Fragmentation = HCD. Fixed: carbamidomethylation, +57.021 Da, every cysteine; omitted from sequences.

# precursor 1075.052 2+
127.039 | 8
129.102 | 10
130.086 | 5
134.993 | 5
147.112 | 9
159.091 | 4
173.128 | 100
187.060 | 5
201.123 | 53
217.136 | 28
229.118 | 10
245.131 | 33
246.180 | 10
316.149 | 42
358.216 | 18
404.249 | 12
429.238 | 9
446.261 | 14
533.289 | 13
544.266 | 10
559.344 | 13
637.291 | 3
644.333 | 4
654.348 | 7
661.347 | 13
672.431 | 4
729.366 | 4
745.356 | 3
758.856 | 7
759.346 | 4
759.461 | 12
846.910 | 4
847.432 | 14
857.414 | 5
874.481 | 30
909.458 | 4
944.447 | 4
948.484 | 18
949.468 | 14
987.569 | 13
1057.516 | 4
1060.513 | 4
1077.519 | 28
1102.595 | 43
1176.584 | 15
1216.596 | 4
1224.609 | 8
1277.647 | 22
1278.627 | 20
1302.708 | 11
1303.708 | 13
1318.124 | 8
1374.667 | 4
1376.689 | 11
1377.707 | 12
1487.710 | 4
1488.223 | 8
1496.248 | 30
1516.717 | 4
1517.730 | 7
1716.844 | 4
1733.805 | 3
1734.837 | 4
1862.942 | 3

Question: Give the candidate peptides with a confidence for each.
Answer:
* LSM[+15.9949]DNNRSLDLDSIIAEVK (confidence 0.90)

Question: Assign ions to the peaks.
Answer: 147.112 -> y1 +K; 246.180 -> y2 +V; 446.261 -> y4 +AE; 559.344 -> y5 +I; 672.431 -> y6 +I; 759.461 -> y7 +S; 874.481 -> y8 +D; 987.569 -> y9 +L; 1102.595 -> y10 +D; 1302.708 -> y12 +SL; 201.123 -> b2 +LS; 129.102 -> y1-H2O; 130.086 -> y1-NH3; 429.238 -> y4-NH3; 173.128 -> a2; 316.149 -> internal-SLD; 1303.708 -> y12 iso1

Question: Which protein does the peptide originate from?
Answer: Keratin, type II cytoskeletal 1 (KRT1, P04264), residues 337 to 355.

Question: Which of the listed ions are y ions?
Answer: y1, y2, y4, y5, y6, y7, y8, y9, y10 and y12.